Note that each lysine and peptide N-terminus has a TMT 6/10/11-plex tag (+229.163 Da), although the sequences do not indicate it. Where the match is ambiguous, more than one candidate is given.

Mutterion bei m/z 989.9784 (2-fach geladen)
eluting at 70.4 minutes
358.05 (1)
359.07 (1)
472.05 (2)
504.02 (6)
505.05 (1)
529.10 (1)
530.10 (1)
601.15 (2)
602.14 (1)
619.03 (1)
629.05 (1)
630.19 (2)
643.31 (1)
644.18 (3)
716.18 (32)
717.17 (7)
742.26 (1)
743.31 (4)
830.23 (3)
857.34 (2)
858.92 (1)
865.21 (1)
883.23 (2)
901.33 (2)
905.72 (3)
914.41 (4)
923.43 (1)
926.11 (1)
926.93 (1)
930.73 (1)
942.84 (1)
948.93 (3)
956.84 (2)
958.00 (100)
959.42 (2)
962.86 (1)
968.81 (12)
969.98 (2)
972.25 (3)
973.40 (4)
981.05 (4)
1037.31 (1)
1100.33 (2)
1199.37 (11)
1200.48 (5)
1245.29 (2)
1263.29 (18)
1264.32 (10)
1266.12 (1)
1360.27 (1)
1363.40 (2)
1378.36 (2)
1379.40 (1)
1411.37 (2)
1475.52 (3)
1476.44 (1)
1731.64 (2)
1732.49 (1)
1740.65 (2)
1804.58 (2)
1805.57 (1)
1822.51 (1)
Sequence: ELEDPESAM[Oxidation]LDTLDR
Probability: 99%
Also possible: none in contention
Precursor error: +0.9 ppm; Share of listed intensity explained: 30%; Backbone bonds with an ion: 3 of 14; Source protein: Spermatogenesis-associated serine-rich protein 2 (SPATS2, Q86XZ4); Location: 160-174; Organism: Homo sapiens; Neutral mass: 1977.942 Da
Marked peaks:
504.02 y4
505.05 y4 M+1
716.18 b4
717.17 b4 M+1
914.41 a6
981.05 parent-H2O++
1100.33 b8
1263.29 y11
1264.32 y11 M+1
1475.52 b11
1476.44 b11 M+1

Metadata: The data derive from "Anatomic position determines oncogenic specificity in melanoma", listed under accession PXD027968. Derived from Homo sapiens. Recorded for this sample: strain: WM3918; material: melanoma cells; genotype: CRKL overexpression; extract: anti-V5 immunoprecipitation; multiplexed groups: V5-tagged CRKL bait (6 replicates) and untagged CRKL control (5 replicates). Peptides were generated by digestion with trypsin. Measured on Orbitrap Fusion Lumos (CID). MS2 resolution: low (0.5 m/z tolerance).